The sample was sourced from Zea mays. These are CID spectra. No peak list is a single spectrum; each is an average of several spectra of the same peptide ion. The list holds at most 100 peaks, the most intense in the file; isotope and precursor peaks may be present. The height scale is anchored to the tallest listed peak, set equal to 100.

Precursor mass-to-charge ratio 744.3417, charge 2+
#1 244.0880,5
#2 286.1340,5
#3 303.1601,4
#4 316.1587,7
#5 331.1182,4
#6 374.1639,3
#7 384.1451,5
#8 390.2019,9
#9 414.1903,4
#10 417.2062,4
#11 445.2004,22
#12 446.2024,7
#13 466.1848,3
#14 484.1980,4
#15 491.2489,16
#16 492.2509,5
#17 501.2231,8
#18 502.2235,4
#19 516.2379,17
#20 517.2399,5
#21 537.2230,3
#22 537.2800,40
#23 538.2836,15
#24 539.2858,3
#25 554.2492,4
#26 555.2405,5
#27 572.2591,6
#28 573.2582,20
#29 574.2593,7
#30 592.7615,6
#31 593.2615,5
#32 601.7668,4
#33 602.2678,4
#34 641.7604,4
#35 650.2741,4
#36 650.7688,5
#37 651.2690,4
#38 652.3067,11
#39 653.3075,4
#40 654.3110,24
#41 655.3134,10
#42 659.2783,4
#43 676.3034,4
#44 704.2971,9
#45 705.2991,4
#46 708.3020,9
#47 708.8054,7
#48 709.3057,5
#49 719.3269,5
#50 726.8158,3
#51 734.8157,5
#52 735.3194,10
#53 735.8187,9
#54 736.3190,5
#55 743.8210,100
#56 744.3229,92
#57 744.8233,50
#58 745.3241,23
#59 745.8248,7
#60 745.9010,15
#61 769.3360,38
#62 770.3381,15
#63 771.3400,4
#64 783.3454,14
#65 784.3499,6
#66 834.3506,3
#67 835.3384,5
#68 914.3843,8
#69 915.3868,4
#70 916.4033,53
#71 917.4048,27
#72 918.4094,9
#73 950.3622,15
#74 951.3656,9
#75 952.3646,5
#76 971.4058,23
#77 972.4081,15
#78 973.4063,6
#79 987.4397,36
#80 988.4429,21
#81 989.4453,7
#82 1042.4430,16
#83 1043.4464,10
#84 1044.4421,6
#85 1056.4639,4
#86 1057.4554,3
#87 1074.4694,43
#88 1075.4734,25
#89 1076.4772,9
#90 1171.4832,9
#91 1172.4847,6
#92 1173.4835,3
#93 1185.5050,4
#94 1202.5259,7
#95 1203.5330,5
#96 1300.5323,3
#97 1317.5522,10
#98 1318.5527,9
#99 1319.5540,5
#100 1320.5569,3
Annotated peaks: 390.2019 = y3, 491.2489 = y4, 654.3110 = y5, 769.3360 = y6, 916.4033 = y7, 987.4397 = y8, 1074.4694 = y9, 1202.5259 = y10, 601.7668 = y10^2, 1317.5522 = y11, 659.2783 = y11^2, 286.1340 = b3, 414.1903 = b4, 501.2231 = b5, 572.2591 = b6, 719.3269 = b7, 834.3506 = b8, 1056.4639 = y9-H2O, 1185.5050 = y10-NH3, 592.7615 = y10-H2O^2, 1300.5323 = y11-NH3, 650.2741 = y11-H2O^2, 650.7688 = y11-NH3^2, 484.1980 = b5-NH3, 554.2492 = b6-H2O, 735.3194 = precursor-H2O^2, 744.3229 = precursor^2, 244.0880 = internal DQ, 331.1182 = internal DQS, 492.2509 = y4+i, 502.2235 = b5+i, 593.2615 = y10-H2O^2+i, 602.2678 = y10^2+i, 651.2690 = y11-NH3^2+i, 655.3134 = y5+i, 735.8187 = precursor-H2O^2+i, 736.3190 = precursor-H2O^2+2i, 744.8233 = precursor^2+i, 745.3241 = precursor^2+2i, 745.8248 = precursor^2+3i, 770.3381 = y6+i, 771.3400 = y6+2i, 917.4048 = y7+i, 918.4094 = y7+2i, 988.4429 = y8+i, 989.4453 = y8+2i, 1057.4554 = y9-H2O+i, 1075.4734 = y9+i, 1076.4772 = y9+2i, 1203.5330 = y10+i, 1318.5527 = y11+i, 1319.5540 = y11+2i, 1320.5569 = y11+3i
Shortlist:
1. GIDQSAFDYTTNR 99%
Modifications: none
Calculated monoisotopic mass: 1486.6688 Da
Explained intensity: 57%
Cleavages seen: 9 of 12
Order taken from the database: G1-I2, T11-R13